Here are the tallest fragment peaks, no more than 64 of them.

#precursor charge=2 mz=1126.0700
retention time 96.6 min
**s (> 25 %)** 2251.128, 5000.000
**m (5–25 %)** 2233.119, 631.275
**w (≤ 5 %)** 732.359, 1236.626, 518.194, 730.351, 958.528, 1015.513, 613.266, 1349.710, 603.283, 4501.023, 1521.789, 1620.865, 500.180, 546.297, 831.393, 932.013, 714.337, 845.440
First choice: EMEQIVTAIYDLLGEENRK (very strong, 99%)
Modifications: none; Molecular formula: C97H159N25O34S; Precursor error: +2.3 ppm; Matched intensity: 74%; Order not shown by the fragments: E1-Q4, Y10-D11, G14-E15, E16-K19
Assigned peaks: 500.180 -> b4-H2O+, 518.194 -> b4+, 546.297 -> y4+, 603.283 -> a5+, 613.266 -> b5-H2O+, 631.275 -> b5+, 730.351 -> b6+, 732.359 -> y6+, 831.393 -> b7+, 845.440 -> y7+, 958.528 -> y8+, 1015.513 -> b9+, 1236.626 -> y10+, 1349.710 -> y11+, 1521.789 -> y13+, 1620.865 -> y14+, 2251.128 -> precursor+

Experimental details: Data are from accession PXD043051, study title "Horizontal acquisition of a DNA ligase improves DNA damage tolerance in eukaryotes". Sample: Adineta vaga. The sample: material: whole animal soluble protein extract. Digestion: trypsin. Spectra were acquired on timsTOF Pro.